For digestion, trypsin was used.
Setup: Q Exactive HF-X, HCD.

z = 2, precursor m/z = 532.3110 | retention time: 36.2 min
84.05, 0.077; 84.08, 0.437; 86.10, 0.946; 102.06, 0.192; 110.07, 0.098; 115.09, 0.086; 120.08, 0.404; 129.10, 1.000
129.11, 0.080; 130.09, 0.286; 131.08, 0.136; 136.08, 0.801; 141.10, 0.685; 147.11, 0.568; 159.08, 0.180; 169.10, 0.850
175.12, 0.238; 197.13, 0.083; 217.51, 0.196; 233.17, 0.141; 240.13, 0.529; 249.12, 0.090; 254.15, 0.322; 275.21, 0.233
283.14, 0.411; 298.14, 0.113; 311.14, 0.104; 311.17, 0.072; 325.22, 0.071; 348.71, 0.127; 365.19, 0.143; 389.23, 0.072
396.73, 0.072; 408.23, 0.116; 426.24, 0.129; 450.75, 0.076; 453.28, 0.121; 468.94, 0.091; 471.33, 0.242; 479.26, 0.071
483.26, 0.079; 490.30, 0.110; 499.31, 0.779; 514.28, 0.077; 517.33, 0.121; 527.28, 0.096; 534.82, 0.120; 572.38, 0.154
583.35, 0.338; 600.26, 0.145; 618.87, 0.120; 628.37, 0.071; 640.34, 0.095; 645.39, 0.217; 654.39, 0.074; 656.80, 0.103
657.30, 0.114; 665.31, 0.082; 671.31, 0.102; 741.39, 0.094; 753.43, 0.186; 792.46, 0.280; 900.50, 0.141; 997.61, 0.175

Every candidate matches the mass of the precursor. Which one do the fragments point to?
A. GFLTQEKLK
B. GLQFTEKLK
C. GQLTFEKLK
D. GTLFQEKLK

Selected: D, GTLFQEKLK. The b and y ions that match come to 3 for A, 2 for B, 2 for C and 7 for D.

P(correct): 98%
Fragment matches: immonium E-H2O (84.05), immonium K-NH3 (84.08), immonium L/I (86.10), immonium E (102.06), immonium F (120.08), y1-H2O (129.10), y1-NH3 (130.09), a2 (131.08), y1 (147.11), b2 (159.08), b3-H2O (254.15), y6++ (396.73), y7++ (453.28), y4 (517.33), y5-NH3 (628.37), y5 (645.39), y6 (792.46)